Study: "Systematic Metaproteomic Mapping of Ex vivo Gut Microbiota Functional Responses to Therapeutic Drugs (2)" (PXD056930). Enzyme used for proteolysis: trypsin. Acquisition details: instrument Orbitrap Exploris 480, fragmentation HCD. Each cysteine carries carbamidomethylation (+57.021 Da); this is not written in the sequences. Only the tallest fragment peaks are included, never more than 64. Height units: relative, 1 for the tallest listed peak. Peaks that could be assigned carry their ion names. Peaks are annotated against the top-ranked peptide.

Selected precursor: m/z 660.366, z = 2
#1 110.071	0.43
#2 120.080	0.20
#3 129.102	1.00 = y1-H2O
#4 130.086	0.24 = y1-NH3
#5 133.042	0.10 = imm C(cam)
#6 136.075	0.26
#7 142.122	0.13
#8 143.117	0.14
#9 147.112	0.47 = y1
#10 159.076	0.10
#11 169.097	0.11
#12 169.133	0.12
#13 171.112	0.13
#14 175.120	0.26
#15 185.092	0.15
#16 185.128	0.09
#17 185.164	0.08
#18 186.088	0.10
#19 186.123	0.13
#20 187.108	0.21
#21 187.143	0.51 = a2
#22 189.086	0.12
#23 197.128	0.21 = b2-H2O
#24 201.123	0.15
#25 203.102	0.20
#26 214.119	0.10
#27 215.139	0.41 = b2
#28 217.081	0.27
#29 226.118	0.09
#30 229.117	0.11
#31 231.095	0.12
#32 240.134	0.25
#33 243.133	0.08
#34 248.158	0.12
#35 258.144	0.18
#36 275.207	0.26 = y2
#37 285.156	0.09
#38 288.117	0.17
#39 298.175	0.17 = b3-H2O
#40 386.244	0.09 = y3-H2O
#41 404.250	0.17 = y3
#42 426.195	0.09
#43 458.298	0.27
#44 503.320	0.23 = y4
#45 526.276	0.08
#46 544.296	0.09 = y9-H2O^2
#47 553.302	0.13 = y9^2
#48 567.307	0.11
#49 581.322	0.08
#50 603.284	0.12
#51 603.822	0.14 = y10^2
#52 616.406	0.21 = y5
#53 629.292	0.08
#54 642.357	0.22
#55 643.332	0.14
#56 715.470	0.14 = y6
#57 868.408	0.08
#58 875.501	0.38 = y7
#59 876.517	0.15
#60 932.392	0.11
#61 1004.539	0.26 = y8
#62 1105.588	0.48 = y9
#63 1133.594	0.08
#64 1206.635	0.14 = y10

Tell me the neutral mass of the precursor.
First m/z − 1.00728, then × 2: 1318.717 Da.

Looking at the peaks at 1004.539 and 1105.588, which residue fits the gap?
For a gap of 101.049, the match is threonine (T), with residue mass 101.048.

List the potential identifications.
#1 LTTECVIVEKK 0.99

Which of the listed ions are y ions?
y1, y2, y3, y4, y5, y6, y7, y8, y9 and y10.

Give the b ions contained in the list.
b2.

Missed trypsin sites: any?
After K10; 1 in total.